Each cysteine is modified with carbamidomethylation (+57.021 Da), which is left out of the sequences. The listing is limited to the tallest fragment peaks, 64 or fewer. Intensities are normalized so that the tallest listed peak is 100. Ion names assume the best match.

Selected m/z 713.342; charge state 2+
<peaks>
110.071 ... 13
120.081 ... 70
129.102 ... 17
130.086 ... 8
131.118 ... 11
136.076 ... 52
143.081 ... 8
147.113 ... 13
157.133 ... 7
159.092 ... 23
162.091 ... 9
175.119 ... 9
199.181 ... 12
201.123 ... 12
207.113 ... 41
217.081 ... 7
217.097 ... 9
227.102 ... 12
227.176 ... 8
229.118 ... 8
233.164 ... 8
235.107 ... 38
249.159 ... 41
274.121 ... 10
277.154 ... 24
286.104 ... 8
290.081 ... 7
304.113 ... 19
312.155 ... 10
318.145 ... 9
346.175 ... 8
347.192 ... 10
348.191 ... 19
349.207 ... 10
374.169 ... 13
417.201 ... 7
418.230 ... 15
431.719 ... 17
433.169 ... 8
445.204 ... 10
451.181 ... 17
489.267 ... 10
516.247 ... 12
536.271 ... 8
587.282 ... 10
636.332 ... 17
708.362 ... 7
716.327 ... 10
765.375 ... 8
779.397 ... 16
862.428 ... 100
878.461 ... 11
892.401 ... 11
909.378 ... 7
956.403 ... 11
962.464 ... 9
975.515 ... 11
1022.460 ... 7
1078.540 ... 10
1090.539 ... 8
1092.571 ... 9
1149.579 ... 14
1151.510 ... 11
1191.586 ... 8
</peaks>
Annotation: 147.113 [y1] | 347.192 [y3] | 418.230 [y4] | 489.267 [y5] | 636.332 [y6] | 765.375 [y7] | 862.428 [y8] | 431.719 [y8 2+] | 975.515 [y9] | 1090.539 [y10] | 1191.586 [y11] | 235.107 [b2] | 451.181 [b4] | 129.102 [y1-H2O] | 130.086 [y1-NH3] | 217.097 [b2-H2O] | 318.145 [b3-H2O] | 433.169 [b4-H2O] | 207.113 [a2] | 143.081 [int. AA] | 201.123 [int. DL-CO] | 217.081 [int. TD] | 227.102 [int. PE] | 229.118 [int. DL] | 286.104 [int. STD-H2O] | 304.113 [int. STD] | 374.169 [int. PEF] | 417.201 [int. STDL] | 445.204 [int. PEFA] | 516.247 [int. PEFAA] | 587.282 [int. PEFAAA] | 120.081 [imm. F]
Call: FSTDLPEFAAAEK - 90%
PTMs: none
Calculated mass: 1424.6824 Da
Precursor neutral mass: 1424.669 Da

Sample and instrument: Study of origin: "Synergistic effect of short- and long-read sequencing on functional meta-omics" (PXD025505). Sample details: organism: human gut metagenome; material: feces; clinical group: healthy; extract: protein fraction from sequential DNA/RNA/protein extraction, in-gel tryptic digest. Proteolytic enzyme: trypsin. Instrument = Q Exactive HF.